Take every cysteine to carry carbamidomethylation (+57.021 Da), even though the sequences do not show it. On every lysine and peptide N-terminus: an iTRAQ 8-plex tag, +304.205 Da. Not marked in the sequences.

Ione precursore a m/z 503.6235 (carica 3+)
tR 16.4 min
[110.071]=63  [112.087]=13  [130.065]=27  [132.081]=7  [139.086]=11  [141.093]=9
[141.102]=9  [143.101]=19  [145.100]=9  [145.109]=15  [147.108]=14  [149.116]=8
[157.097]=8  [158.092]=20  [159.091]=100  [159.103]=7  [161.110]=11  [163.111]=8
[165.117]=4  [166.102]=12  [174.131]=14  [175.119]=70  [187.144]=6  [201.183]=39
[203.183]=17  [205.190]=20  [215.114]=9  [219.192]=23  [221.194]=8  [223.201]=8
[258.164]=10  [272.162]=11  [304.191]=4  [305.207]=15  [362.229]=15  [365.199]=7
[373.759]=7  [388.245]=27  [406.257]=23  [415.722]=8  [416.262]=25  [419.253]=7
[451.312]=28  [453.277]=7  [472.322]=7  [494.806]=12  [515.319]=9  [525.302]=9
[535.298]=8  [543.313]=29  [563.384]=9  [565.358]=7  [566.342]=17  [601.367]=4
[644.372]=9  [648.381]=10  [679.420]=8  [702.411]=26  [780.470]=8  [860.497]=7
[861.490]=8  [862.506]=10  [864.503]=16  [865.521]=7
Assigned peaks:
ion	m/z
y1	451.312
y2	566.342
y3	679.420
y4	780.470
b1	406.257
b2	543.313
b2++	272.162
b3++	365.199
b4++	415.722
b2-H2O	525.302
a2	515.319
imm. H	110.071
imm. W	159.091
tag ion	305.207
Proposed sequence: THWTLDK (90%)
Modifications: only the fixed ones | Theoretical neutral mass: 1507.8608 Da | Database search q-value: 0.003

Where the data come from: The digestion used trypsin. Instrument | Q Exactive.